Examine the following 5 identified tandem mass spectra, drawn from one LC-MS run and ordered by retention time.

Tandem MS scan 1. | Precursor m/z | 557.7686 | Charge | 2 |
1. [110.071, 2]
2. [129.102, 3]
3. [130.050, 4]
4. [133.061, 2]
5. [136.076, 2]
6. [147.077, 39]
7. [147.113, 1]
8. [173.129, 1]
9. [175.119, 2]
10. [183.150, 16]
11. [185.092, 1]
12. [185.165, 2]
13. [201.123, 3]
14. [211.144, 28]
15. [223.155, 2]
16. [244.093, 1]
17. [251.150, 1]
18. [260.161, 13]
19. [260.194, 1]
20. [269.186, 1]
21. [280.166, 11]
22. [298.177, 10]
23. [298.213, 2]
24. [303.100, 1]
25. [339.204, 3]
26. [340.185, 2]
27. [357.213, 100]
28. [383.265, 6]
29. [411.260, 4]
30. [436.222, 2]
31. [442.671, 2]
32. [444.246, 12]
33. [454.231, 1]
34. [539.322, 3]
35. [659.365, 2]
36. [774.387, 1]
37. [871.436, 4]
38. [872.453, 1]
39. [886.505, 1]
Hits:
1) DQPDFISHR (90%)
Bonds covered: 4 of 8
Taxon: Homo sapiens
Fragment matches:
1. [110.071, 2] [imm. H]
2. [129.102, 3] [?]
3. [130.050, 4] [?]
4. [133.061, 2] [?]
5. [136.076, 2] [?]
6. [147.077, 39] [?]
7. [147.113, 1] [?]
8. [173.129, 1] [?]
9. [175.119, 2] [y1]
10. [183.150, 16] [?]
11. [185.092, 1] [?]
12. [185.165, 2] [?]
13. [201.123, 3] [?]
14. [211.144, 28] [?]
15. [223.155, 2] [?]
16. [244.093, 1] [b2]
17. [251.150, 1] [?]
18. [260.161, 13] [?]
19. [260.194, 1] [?]
20. [269.186, 1] [?]
21. [280.166, 11] [?]
22. [298.177, 10] [?]
23. [298.213, 2] [?]
24. [303.100, 1] [?]
25. [339.204, 3] [?]
26. [340.185, 2] [?]
27. [357.213, 100] [?]
28. [383.265, 6] [?]
29. [411.260, 4] [?]
30. [436.222, 2] [y7(2+)]
31. [442.671, 2] [?]
32. [444.246, 12] [?]
33. [454.231, 1] [?]
34. [539.322, 3] [?]
35. [659.365, 2] [y5]
36. [774.387, 1] [y6]
37. [871.436, 4] [y7]
38. [872.453, 1] [?]
39. [886.505, 1] [?]

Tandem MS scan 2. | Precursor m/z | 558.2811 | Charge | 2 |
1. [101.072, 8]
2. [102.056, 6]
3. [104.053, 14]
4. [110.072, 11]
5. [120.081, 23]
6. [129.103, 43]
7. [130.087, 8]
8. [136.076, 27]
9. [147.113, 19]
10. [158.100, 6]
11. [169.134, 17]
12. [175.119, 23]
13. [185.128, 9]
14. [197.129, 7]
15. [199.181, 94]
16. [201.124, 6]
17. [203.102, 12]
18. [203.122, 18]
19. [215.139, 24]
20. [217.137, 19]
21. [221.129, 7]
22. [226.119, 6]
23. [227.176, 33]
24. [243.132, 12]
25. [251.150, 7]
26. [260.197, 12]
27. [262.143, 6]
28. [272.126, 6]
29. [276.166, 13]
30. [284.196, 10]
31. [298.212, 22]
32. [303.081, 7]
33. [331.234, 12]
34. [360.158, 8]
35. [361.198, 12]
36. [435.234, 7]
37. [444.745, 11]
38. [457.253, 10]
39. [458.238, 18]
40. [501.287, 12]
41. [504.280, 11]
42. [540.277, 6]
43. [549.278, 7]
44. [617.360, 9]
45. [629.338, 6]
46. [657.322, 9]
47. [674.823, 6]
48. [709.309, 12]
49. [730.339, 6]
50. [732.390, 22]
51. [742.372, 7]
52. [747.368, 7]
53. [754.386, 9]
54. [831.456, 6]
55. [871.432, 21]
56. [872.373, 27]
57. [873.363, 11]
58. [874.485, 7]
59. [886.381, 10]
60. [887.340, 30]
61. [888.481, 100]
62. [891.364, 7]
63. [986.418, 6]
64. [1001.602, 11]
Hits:
1) MIDVAEPGQR (90%)
Bonds covered: 5 of 9
Taxon: Homo sapiens
Fragment matches:
1. [101.072, 8] [imm. Q]
2. [102.056, 6] [imm. E]
3. [104.053, 14] [imm. M]
4. [110.072, 11] [?]
5. [120.081, 23] [?]
6. [129.103, 43] [?]
7. [130.087, 8] [?]
8. [136.076, 27] [?]
9. [147.113, 19] [?]
10. [158.100, 6] [?]
11. [169.134, 17] [?]
12. [175.119, 23] [y1]
13. [185.128, 9] [?]
14. [197.129, 7] [?]
15. [199.181, 94] [?]
16. [201.124, 6] [?]
17. [203.102, 12] [?]
18. [203.122, 18] [?]
19. [215.139, 24] [?]
20. [217.137, 19] [a2]
21. [221.129, 7] [?]
22. [226.119, 6] [?]
23. [227.176, 33] [?]
24. [243.132, 12] [?]
25. [251.150, 7] [?]
26. [260.197, 12] [?]
27. [262.143, 6] [?]
28. [272.126, 6] [?]
29. [276.166, 13] [?]
30. [284.196, 10] [?]
31. [298.212, 22] [?]
32. [303.081, 7] [?]
33. [331.234, 12] [?]
34. [360.158, 8] [b3]
35. [361.198, 12] [?]
36. [435.234, 7] [?]
37. [444.745, 11] [?]
38. [457.253, 10] [y4]
39. [458.238, 18] [?]
40. [501.287, 12] [?]
41. [504.280, 11] [?]
42. [540.277, 6] [?]
43. [549.278, 7] [parent-18(2+)]
44. [617.360, 9] [?]
45. [629.338, 6] [?]
46. [657.322, 9] [y6]
47. [674.823, 6] [?]
48. [709.309, 12] [?]
49. [730.339, 6] [?]
50. [732.390, 22] [?]
51. [742.372, 7] [?]
52. [747.368, 7] [?]
53. [754.386, 9] [?]
54. [831.456, 6] [?]
55. [871.432, 21] [y8]
56. [872.373, 27] [?]
57. [873.363, 11] [?]
58. [874.485, 7] [?]
59. [886.381, 10] [?]
60. [887.340, 30] [?]
61. [888.481, 100] [?]
62. [891.364, 7] [?]
63. [986.418, 6] [?]
64. [1001.602, 11] [?]
Looks chimeric with: IIGVDINKDK, 2+, precursor 557.83. Ions: y1 147.11, b2 227.18, b3 284.20, y4 504.28, y5 617.36, y6 732.39, y7 831.46, y8 888.48

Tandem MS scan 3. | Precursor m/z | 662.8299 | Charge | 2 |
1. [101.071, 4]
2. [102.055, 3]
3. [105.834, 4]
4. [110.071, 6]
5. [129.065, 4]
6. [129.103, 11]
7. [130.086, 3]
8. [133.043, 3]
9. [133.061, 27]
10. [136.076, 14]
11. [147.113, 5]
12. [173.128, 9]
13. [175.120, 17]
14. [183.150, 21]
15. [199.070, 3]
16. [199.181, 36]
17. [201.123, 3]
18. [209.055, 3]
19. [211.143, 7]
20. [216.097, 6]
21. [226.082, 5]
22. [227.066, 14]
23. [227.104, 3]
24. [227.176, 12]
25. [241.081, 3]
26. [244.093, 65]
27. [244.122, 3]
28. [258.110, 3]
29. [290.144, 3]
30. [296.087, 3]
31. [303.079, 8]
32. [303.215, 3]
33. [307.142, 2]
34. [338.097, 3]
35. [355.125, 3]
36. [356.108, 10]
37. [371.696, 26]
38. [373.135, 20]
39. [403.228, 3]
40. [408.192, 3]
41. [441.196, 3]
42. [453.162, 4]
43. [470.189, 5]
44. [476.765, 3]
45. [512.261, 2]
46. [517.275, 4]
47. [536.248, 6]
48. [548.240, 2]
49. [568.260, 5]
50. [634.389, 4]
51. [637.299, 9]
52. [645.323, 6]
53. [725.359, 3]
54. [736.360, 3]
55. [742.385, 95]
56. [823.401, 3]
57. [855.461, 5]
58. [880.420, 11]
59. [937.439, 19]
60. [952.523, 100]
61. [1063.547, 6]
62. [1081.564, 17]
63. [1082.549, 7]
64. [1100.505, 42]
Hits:
1) DQEPIPQNIDR (99%)
Bonds covered: 9 of 10
Taxon: Homo sapiens
Fragment matches:
1. [101.071, 4] [imm. Q]
2. [102.055, 3] [imm. E]
3. [105.834, 4] [?]
4. [110.071, 6] [?]
5. [129.065, 4] [?]
6. [129.103, 11] [?]
7. [130.086, 3] [?]
8. [133.043, 3] [?]
9. [133.061, 27] [?]
10. [136.076, 14] [?]
11. [147.113, 5] [?]
12. [173.128, 9] [?]
13. [175.120, 17] [y1]
14. [183.150, 21] [int. PI-28]
15. [199.070, 3] [?]
16. [199.181, 36] [?]
17. [201.123, 3] [?]
18. [209.055, 3] [?]
19. [211.143, 7] [int. PI]
20. [216.097, 6] [a2]
21. [226.082, 5] [b2-18]
22. [227.066, 14] [b2-17]
23. [227.104, 3] [int. EP]
24. [227.176, 12] [?]
25. [241.081, 3] [?]
26. [244.093, 65] [b2]
27. [244.122, 3] [?]
28. [258.110, 3] [int. QE]
29. [290.144, 3] [y2]
30. [296.087, 3] [?]
31. [303.079, 8] [?]
32. [303.215, 3] [?]
33. [307.142, 2] [?]
34. [338.097, 3] [?]
35. [355.125, 3] [b3-18]
36. [356.108, 10] [b3-17]
37. [371.696, 26] [y6(2+)]
38. [373.135, 20] [b3]
39. [403.228, 3] [y3]
40. [408.192, 3] [?]
41. [441.196, 3] [?]
42. [453.162, 4] [b4-17]
43. [470.189, 5] [b4]
44. [476.765, 3] [y8(2+)]
45. [512.261, 2] [?]
46. [517.275, 4] [y4]
47. [536.248, 6] [?]
48. [548.240, 2] [?]
49. [568.260, 5] [?]
50. [634.389, 4] [?]
51. [637.299, 9] [?]
52. [645.323, 6] [y5]
53. [725.359, 3] [y6-17]
54. [736.360, 3] [?]
55. [742.385, 95] [y6]
56. [823.401, 3] [?]
57. [855.461, 5] [y7]
58. [880.420, 11] [?]
59. [937.439, 19] [?]
60. [952.523, 100] [y8]
61. [1063.547, 6] [y9-18]
62. [1081.564, 17] [y9]
63. [1082.549, 7] [?]
64. [1100.505, 42] [?]

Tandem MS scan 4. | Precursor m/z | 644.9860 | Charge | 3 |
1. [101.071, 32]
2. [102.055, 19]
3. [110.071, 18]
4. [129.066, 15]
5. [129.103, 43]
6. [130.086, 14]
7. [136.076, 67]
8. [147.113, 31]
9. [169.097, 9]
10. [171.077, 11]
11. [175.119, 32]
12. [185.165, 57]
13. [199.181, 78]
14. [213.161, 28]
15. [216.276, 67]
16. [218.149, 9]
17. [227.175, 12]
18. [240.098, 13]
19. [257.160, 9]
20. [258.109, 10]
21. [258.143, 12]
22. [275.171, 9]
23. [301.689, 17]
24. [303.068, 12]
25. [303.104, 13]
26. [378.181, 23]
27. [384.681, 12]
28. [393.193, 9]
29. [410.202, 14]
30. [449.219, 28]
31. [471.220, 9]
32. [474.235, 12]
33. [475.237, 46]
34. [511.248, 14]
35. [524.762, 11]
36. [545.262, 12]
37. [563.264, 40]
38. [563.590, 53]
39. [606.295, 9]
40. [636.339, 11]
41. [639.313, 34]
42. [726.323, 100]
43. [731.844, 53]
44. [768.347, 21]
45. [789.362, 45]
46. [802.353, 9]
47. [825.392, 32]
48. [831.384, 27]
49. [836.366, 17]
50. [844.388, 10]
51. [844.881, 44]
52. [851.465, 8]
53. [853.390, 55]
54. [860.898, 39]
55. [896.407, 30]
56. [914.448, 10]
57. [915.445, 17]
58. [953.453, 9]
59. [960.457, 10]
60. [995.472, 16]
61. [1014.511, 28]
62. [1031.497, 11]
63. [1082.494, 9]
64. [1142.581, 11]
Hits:
1) VLPPNTTQEQVYNAC(+57.02)AK (99%)
Bonds covered: 10 of 16
Taxon: Homo sapiens
Fragment matches:
1. [101.071, 32] [imm. Q]
2. [102.055, 19] [imm. E]
3. [110.071, 18] [?]
4. [129.066, 15] [?]
5. [129.103, 43] [y1-18]
6. [130.086, 14] [y1-17]
7. [136.076, 67] [imm. Y]
8. [147.113, 31] [y1]
9. [169.097, 9] [?]
10. [171.077, 11] [?]
11. [175.119, 32] [?]
12. [185.165, 57] [a2]
13. [199.181, 78] [?]
14. [213.161, 28] [b2]
15. [216.276, 67] [?]
16. [218.149, 9] [y2]
17. [227.175, 12] [?]
18. [240.098, 13] [?]
19. [257.160, 9] [?]
20. [258.109, 10] [?]
21. [258.143, 12] [?]
22. [275.171, 9] [?]
23. [301.689, 17] [?]
24. [303.068, 12] [?]
25. [303.104, 13] [?]
26. [378.181, 23] [y3]
27. [384.681, 12] [?]
28. [393.193, 9] [?]
29. [410.202, 14] [int. PPNT]
30. [449.219, 28] [y4]
31. [471.220, 9] [?]
32. [474.235, 12] [?]
33. [475.237, 46] [?]
34. [511.248, 14] [int. PPNTT]
35. [524.762, 11] [?]
36. [545.262, 12] [?]
37. [563.264, 40] [y5]
38. [563.590, 53] [?]
39. [606.295, 9] [?]
40. [636.339, 11] [?]
41. [639.313, 34] [parent-17(3+)]
42. [726.323, 100] [y6]
43. [731.844, 53] [?]
44. [768.347, 21] [?]
45. [789.362, 45] [?]
46. [802.353, 9] [?]
47. [825.392, 32] [y7]
48. [831.384, 27] [?]
49. [836.366, 17] [?]
50. [844.388, 10] [?]
51. [844.881, 44] [?]
52. [851.465, 8] [b8]
53. [853.390, 55] [?]
54. [860.898, 39] [y15(2+)]
55. [896.407, 30] [?]
56. [914.448, 10] [?]
57. [915.445, 17] [?]
58. [953.453, 9] [y8]
59. [960.457, 10] [?]
60. [995.472, 16] [?]
61. [1014.511, 28] [?]
62. [1031.497, 11] [?]
63. [1082.494, 9] [y9]
64. [1142.581, 11] [?]

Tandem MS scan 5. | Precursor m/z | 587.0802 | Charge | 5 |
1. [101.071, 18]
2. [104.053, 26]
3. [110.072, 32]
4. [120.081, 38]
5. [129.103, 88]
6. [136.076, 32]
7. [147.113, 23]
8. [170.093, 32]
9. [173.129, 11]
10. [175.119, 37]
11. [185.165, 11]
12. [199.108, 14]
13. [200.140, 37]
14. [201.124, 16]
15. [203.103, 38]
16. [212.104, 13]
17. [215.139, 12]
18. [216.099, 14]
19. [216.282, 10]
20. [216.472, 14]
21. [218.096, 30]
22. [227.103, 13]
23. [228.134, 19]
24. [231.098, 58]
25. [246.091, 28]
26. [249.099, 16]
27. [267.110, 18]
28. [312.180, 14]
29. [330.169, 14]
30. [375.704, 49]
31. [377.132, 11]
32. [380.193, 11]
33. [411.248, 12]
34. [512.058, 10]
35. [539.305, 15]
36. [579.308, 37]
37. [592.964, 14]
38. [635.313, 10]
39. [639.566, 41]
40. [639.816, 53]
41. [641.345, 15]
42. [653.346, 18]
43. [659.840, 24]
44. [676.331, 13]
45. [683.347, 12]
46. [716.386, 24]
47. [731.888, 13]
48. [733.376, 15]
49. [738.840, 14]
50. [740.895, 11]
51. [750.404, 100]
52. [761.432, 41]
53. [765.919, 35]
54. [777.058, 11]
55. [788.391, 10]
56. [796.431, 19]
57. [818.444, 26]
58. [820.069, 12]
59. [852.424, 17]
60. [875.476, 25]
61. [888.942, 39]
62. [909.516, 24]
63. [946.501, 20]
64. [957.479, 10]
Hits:
1) NMMPENTVTHPERPWDQGGITHLDR (90%)
Bonds covered: 8 of 24
Taxon: Homo sapiens
Fragment matches:
1. [101.071, 18] [imm. Q]
2. [104.053, 26] [imm. M]
3. [110.072, 32] [imm. H]
4. [120.081, 38] [?]
5. [129.103, 88] [?]
6. [136.076, 32] [?]
7. [147.113, 23] [?]
8. [170.093, 32] [?]
9. [173.129, 11] [?]
10. [175.119, 37] [y1]
11. [185.165, 11] [?]
12. [199.108, 14] [?]
13. [200.140, 37] [?]
14. [201.124, 16] [?]
15. [203.103, 38] [?]
16. [212.104, 13] [?]
17. [215.139, 12] [?]
18. [216.099, 14] [?]
19. [216.282, 10] [?]
20. [216.472, 14] [?]
21. [218.096, 30] [a2]
22. [227.103, 13] [?]
23. [228.134, 19] [?]
24. [231.098, 58] [?]
25. [246.091, 28] [b2]
26. [249.099, 16] [?]
27. [267.110, 18] [?]
28. [312.180, 14] [?]
29. [330.169, 14] [?]
30. [375.704, 49] [?]
31. [377.132, 11] [b3]
32. [380.193, 11] [?]
33. [411.248, 12] [?]
34. [512.058, 10] [?]
35. [539.305, 15] [?]
36. [579.308, 37] [?]
37. [592.964, 14] [y15(3+)]
38. [635.313, 10] [?]
39. [639.566, 41] [?]
40. [639.816, 53] [?]
41. [641.345, 15] [y5]
42. [653.346, 18] [?]
43. [659.840, 24] [?]
44. [676.331, 13] [?]
45. [683.347, 12] [?]
46. [716.386, 24] [?]
47. [731.888, 13] [?]
48. [733.376, 15] [?]
49. [738.840, 14] [?]
50. [740.895, 11] [?]
51. [750.404, 100] [?]
52. [761.432, 41] [?]
53. [765.919, 35] [?]
54. [777.058, 11] [y20(3+)]
55. [788.391, 10] [?]
56. [796.431, 19] [?]
57. [818.444, 26] [?]
58. [820.069, 12] [y21(3+)]
59. [852.424, 17] [y22(3+)]
60. [875.476, 25] [?]
61. [888.942, 39] [y15(2+)]
62. [909.516, 24] [?]
63. [946.501, 20] [?]
64. [957.479, 10] [y16(2+)]
Looks chimeric with: LKDIDKQYVGFATLPNQVHR, 4+, precursor 586.32. Ions: y2 312.18, y3 411.25, y4 539.31, y5 653.35, y6 750.40

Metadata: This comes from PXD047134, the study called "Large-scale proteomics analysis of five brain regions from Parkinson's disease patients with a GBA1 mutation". The origin of the sample is Homo sapiens. Sample conditions: material: brain tissue; clinical group: idiopathic Parkinson's disease. Proteolysis was carried out with trypsin. MS2 spectra: HCD, acquired on Q Exactive HF.